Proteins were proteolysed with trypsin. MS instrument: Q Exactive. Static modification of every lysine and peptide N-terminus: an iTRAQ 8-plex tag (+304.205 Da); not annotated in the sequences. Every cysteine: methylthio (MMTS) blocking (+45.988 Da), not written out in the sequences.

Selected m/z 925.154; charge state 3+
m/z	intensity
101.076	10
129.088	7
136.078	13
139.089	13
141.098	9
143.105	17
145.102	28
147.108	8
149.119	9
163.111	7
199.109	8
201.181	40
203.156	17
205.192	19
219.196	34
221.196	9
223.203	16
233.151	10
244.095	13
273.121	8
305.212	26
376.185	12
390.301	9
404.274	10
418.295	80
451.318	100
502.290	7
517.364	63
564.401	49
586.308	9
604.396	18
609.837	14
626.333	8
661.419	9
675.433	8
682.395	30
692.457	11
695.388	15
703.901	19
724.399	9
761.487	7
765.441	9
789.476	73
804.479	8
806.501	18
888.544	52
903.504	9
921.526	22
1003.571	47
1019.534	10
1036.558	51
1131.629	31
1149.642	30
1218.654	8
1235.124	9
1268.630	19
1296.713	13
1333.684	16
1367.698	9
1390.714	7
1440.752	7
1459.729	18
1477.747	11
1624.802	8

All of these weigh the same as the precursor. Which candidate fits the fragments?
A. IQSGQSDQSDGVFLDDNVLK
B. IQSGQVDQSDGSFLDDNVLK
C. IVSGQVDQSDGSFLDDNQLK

Select C (IVSGQVDQSDGSFLDDNQLK). Matches among the b and y ions: 3 for A, 3 for B and 22 for C.

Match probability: 99%
Marked peaks:
ion	m/z
internal DQ	244.10
internal SGQ	273.12
cleaved tag	305.21
internal FLD	376.19
a1	390.30
b1	418.30
y1	451.32
b2	517.36
y2	564.40
b3	604.40
b4	661.42
y3-NH3	675.43
y3	692.46
b5	789.48
y4	806.50
b6	888.54
y5	921.53
b7	1003.57
y6-NH3	1019.53
y6	1036.56
b8	1131.63
y7	1149.64
b9	1218.65
y8	1296.71
b10	1333.68
b11	1390.71
y10	1440.75
b12-H2O	1459.73
b12	1477.75
b13	1624.80